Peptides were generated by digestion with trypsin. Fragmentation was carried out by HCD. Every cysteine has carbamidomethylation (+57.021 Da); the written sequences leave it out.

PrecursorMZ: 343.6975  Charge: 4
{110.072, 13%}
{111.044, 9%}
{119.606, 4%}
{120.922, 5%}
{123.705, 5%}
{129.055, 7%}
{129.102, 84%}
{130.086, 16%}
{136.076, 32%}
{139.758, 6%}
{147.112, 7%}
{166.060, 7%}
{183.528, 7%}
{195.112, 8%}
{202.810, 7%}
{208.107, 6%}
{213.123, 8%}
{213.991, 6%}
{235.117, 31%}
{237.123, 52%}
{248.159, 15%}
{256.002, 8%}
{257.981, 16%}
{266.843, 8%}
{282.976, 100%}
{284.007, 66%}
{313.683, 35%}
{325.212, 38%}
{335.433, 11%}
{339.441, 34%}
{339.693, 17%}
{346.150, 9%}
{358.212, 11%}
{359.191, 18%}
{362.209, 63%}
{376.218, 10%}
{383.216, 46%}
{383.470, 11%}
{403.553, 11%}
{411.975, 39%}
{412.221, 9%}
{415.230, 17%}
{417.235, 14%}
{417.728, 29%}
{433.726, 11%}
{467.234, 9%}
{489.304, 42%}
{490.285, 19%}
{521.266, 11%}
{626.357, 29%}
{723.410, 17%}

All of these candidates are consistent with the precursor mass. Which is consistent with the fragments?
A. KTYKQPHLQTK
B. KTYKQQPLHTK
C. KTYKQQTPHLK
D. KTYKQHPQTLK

Chosen: A (KTYKQPHLQTK).

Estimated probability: 0.99
Peak identities: [(147.112, "y1+ +K"), (248.159, "y2+ +T"), (376.218, "y3+ +Q"), (489.304, "y4+ +L"), (626.357, "y5+ +H"), (313.683, "y5++"), (723.410, "y6+ +P"), (362.209, "y6++"), (490.285, "y8++ +KQ"), (415.230, "y10+++ +TY"), (129.102, "y1-H2O+"), (130.086, "y1-NH3+"), (359.191, "y3-NH3+"), (417.235, "y7-H2O++"), (417.728, "y7-NH3++"), (213.123, "b2-NH3+"), (433.726, "b7-NH3++"), (339.441, "prec-NH3++++"), (235.117, "int(PH)"), (521.266, "int(TYKQ)"), (110.072, "imm(H)"), (136.076, "imm(Y)"), (339.693, "prec-NH3++++ isotope")]